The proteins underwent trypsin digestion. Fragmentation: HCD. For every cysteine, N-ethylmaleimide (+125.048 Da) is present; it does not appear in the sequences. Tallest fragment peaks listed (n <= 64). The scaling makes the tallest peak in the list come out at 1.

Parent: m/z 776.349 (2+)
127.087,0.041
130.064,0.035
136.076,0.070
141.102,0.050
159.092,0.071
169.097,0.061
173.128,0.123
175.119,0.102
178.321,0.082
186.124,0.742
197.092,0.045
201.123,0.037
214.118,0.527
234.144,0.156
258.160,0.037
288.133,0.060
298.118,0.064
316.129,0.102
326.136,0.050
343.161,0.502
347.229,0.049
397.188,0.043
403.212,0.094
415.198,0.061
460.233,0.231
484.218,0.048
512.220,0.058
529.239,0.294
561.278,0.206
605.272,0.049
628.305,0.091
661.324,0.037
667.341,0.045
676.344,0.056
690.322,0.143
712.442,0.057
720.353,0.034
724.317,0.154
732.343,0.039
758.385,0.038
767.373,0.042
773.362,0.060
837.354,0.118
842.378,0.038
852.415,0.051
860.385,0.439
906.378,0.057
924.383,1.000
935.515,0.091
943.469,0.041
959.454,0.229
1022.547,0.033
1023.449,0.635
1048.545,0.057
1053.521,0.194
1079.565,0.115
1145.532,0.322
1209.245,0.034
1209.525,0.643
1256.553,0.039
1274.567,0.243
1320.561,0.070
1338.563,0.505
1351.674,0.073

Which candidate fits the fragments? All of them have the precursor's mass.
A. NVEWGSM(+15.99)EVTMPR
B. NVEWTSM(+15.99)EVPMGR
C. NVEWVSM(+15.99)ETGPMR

C - NVEWVSM(+15.99)ETGPMR.

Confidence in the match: 99%
What each peak is: 175.119 -> y1, 403.212 -> y3, 460.233 -> y4, 561.278 -> y5, 690.322 -> y6, 837.354 -> y7, 924.383 -> y8, 1023.449 -> y9, 1209.525 -> y10, 605.272 -> y10^2, 1338.563 -> y11, 214.118 -> b2, 343.161 -> b3, 529.239 -> b4, 628.305 -> b5, 773.362 -> y7-64, 860.385 -> y8-64, 906.378 -> y8-18, 959.454 -> y9-64, 1145.532 -> y10-64, 1320.561 -> y11-18, 197.092 -> b2-17, 326.136 -> b3-17, 512.220 -> b4-17, 186.124 -> a2, 288.133 -> int. EW-28, 298.118 -> int. EW-18, 316.129 -> int. EW, 397.188 -> int. VEW-18, 415.198 -> int. VEW, 159.092 -> imm(W)